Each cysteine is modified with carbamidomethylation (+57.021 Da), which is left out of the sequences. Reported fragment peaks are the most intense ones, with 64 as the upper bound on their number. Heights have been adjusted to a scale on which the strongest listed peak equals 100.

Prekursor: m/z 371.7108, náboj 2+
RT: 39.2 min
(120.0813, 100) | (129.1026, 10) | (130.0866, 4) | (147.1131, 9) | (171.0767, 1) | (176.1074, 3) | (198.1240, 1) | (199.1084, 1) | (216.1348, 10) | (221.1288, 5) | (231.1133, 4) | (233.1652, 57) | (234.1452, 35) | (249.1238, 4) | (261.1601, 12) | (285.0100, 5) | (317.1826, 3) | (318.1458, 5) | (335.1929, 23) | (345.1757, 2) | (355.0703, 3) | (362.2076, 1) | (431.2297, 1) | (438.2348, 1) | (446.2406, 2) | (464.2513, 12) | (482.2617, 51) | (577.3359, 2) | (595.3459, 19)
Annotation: imm(F) at 120.0813, a2 at 233.1652, y4 at 482.2617, y2 at 234.1452, y3 at 335.1929, y5 at 595.3459, y4-H2O at 464.2513, b2 at 261.1601, y2-H2O at 216.1348, y1-H2O at 129.1026, y1 at 147.1131, FT-CO internal at 221.1288, FT-H2O internal at 231.1133, y1-NH3 at 130.0866, FT internal at 249.1238, y3-H2O at 317.1826, y5-H2O at 577.3359, LFT internal at 362.2076
Peptide: FLFTSK
Chance of being right: 99%
Modified residues: none | Molecular formula: C37H55N7O9 | Explained intensity: 93% | Source protein: Diphthine methyltransferase (DPH7, Q9BTV6) | Position in protein: 231-236 | Protein's organism: Homo sapiens | Measured neutral mass: 741.407 Da

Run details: The sample was sourced from Homo sapiens. Peptides were produced with trypsin as the protease. The spectra were recorded with HCD fragmentation.